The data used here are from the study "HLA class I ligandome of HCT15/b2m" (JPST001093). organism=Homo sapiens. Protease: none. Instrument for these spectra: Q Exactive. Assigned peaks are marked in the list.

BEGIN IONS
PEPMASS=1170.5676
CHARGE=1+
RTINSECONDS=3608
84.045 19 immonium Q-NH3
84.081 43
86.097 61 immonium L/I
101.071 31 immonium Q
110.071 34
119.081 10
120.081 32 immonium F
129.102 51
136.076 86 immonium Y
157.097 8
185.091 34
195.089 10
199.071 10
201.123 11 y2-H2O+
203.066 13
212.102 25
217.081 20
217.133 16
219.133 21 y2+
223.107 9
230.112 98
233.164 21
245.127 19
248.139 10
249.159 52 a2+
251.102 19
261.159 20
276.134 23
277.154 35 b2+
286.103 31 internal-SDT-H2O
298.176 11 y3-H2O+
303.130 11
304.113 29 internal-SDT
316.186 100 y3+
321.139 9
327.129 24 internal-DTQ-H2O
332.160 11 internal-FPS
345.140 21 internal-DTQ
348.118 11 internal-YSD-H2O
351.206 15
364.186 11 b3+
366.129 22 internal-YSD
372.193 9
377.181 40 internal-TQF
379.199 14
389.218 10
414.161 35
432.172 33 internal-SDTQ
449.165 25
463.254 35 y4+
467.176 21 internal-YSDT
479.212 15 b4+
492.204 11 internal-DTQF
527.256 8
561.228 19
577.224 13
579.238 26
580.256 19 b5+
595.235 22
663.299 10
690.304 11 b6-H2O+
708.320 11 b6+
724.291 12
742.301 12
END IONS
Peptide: IYSDTQFPSL
Reliability: very high
Not ruled out: none found
Modified residues: none; Elemental formula: C54H79N11O18; Monoisotopic mass: 1169.5605 Da; Share of listed intensity explained: 52%; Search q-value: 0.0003; Species: Homo sapiens; Neutral mass: 1169.560 Da; Stretches of unproven order: I1-Y2, S9-L10